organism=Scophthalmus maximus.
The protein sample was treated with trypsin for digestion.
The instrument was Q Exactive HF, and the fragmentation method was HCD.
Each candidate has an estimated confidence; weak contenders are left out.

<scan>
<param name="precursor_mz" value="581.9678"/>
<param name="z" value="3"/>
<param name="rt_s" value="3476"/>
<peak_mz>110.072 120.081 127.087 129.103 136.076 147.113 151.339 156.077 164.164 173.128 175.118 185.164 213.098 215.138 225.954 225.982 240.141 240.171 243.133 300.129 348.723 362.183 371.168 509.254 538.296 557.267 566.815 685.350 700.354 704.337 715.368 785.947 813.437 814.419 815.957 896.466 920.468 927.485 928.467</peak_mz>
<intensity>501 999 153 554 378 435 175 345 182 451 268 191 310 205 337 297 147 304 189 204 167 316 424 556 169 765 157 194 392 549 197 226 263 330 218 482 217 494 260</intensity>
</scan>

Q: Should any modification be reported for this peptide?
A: No modification to report.

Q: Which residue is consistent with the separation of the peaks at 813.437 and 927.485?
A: The separation is 114.048, consistent with asparagine (N) at residue mass 114.043.

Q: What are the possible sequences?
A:
1) LEKDDVINIFSVASGH - 99%

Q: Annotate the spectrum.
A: imm. H = 110.072, imm. F = 120.081, y1 = 156.077, y2 = 213.098, a2 = 215.138, b2 = 243.133, y3 = 300.129, y4 = 371.168, y6 = 557.267, b6 = 700.354, y7 = 704.337, b7 = 813.437, b8 = 927.485

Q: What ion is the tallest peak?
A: The peak at m/z 120.081 is imm. F: the immonium ion of phenylalanine.

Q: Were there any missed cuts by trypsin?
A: 1, on the C-terminal side of K3.

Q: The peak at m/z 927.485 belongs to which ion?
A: m/z 927.485 is b8: the first 8 residues (LEKDDVIN), charge 1+.